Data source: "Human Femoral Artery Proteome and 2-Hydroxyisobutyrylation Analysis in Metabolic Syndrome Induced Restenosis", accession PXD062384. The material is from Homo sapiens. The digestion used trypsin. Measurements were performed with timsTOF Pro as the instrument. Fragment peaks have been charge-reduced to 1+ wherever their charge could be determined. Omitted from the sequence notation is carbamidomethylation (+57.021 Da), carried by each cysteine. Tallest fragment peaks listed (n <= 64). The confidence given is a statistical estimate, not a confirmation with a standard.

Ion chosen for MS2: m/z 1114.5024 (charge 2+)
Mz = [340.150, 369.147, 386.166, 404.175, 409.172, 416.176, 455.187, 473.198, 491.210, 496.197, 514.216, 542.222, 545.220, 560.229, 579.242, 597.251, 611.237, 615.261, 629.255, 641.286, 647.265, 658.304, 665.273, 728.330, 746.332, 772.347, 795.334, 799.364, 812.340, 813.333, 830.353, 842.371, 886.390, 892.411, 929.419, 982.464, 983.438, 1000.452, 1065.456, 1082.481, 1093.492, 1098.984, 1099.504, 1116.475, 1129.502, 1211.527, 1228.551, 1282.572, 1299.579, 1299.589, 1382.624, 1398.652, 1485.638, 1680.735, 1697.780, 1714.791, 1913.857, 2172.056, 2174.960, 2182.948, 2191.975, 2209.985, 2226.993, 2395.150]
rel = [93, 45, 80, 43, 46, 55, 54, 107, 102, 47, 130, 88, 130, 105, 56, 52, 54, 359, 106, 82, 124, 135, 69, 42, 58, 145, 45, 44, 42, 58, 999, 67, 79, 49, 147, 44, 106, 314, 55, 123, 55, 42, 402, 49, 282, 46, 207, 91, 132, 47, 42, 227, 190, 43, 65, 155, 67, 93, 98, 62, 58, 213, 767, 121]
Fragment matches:
y3 340.15
y5 514.22
y6 615.26
y8 830.35
y9 929.42
y11 1129.50
b4 416.18
b5 545.22
b6 658.30
b7 772.35
b8 886.39
b10 1099.50
b11 1228.55
b12 1299.58
b13 1398.65
b16 1714.79
y4-H2O 409.17
y6-H2O 597.25
y8-H2O 812.34
y8-NH3 813.33
y10-NH3 983.44
b10-NH3 1082.48
b11-NH3 1211.53
b16-NH3 1697.78
SQTS internal 404.18
Sequence: NSVDELNNNVEAVSQTSSSSF (confidence 0.99)
Modifications: none | Chemical formula: C90H142N26O40 | Explained intensity: 52% | Cleavages seen: 12 of 20 | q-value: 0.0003 | Protein match: Fibrinogen beta chain (FGB, P02675) | Location: 125-145 | Taxon: Homo sapiens | Precursor neutral mass: 2226.990 Da | Cleavage: one end was not made by the enzyme | Residues the ladder does not order: N1-D4, N9-V10, S14-Q15, S19-F21